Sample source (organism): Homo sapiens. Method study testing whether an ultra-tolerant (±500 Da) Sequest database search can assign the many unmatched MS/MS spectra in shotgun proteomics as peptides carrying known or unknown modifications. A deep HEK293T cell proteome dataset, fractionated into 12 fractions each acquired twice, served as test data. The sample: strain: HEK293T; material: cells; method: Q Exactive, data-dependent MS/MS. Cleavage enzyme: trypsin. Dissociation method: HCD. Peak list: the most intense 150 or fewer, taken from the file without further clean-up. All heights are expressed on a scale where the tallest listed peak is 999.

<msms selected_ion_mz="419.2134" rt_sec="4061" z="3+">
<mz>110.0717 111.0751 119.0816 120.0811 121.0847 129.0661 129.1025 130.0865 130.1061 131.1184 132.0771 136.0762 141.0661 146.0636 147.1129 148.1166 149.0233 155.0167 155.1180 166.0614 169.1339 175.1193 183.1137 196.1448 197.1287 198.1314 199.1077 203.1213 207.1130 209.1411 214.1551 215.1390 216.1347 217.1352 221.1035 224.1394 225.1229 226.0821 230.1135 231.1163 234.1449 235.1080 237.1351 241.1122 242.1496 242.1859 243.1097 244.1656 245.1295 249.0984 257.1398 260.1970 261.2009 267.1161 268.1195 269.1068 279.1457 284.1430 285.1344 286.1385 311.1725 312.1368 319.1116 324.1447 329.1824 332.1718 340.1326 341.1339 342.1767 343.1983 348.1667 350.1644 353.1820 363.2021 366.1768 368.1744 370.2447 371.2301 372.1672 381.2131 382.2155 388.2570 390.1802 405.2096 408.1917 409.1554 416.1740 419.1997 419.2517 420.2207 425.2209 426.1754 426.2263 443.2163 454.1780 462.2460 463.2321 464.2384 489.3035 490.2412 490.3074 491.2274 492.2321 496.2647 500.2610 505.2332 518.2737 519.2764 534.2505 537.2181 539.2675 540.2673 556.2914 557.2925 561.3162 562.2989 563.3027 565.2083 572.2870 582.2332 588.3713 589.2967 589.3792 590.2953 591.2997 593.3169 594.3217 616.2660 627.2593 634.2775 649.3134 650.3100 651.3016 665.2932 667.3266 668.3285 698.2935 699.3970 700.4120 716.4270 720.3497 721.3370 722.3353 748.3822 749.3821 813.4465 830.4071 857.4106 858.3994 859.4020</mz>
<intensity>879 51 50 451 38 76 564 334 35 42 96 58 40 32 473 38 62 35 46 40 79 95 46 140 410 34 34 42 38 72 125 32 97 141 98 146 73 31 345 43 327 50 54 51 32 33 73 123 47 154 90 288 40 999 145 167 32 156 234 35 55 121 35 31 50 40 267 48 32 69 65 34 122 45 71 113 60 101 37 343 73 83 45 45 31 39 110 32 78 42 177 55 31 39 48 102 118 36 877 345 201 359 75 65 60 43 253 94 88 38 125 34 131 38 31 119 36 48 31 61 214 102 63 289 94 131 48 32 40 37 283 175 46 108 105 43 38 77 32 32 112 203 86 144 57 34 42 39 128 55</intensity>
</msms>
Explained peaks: y1 +K = 147.1129; y2 +S = 234.1449; y3 +F = 381.2131; y4 +H = 518.2737; y5 +M = 649.3134; y6 +V = 748.3822; b2 +QL = 242.1496; y1-H2O = 129.1025; y1-NH3 = 130.0865; y2-H2O = 216.1347; y3-H2O = 363.2021; y4-H2O = 500.2610; b2-H2O = 224.1394; b2-NH3 = 225.1229; b3-H2O = 353.1820; b4-H2O = 490.2412; b4-NH3 = 491.2274; b5-NH3 = 590.2953; b6-H2O = 720.3497; b6-NH3 = 721.3370; b7-H2O = 857.4106; b7-NH3 = 858.3994; a2 = 214.1551; a3 = 343.1983; internal-EHV-H2O = 348.1667; internal-EHV = 366.1768; internal-HVM = 368.1744; internal-HFS = 372.1672; internal-MHF = 416.1740; internal-HVMH = 505.2332; imm H = 110.0717; imm F = 120.0811; imm H isotope = 111.0751; imm F isotope = 121.0847; y1-H2O isotope = 130.1061; y1 isotope = 148.1166; y3 isotope = 382.2155; b4-NH3 isotope = 492.2321; y4 isotope = 519.2764; b5-NH3 isotope = 591.2997; b6-NH3 isotope = 722.3353; y6 isotope = 749.3821; b7-NH3 isotope = 859.4020
Suggested sequence: QLEHVMHFSK
Confidence: very strong, 99%
Molecular formula: C56H86N16O15S | Monoisotopic mass: 1254.6179 Da | Share of listed intensity explained: 42% | Protein's organism: Homo sapiens